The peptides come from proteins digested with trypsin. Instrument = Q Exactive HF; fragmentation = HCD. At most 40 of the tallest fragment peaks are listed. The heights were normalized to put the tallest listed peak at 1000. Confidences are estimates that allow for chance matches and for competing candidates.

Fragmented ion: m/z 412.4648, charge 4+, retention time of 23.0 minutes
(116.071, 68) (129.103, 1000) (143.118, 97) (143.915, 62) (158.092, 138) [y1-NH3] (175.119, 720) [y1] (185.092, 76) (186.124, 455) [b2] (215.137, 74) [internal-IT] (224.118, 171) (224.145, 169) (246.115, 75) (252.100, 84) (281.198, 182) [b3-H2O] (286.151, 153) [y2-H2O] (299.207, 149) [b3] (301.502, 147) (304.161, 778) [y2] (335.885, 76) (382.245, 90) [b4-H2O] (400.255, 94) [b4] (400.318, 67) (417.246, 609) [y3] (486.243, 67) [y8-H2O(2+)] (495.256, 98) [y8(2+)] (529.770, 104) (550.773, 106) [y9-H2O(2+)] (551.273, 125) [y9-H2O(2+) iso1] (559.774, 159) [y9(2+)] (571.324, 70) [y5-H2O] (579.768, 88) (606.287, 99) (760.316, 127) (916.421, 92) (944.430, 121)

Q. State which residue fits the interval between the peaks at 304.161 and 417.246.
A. The two peaks differ by 113.085; this matches leucine or isoleucine (L/I), residue mass 113.084.

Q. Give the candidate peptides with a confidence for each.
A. GKITEEERDATLER
Probability: 99%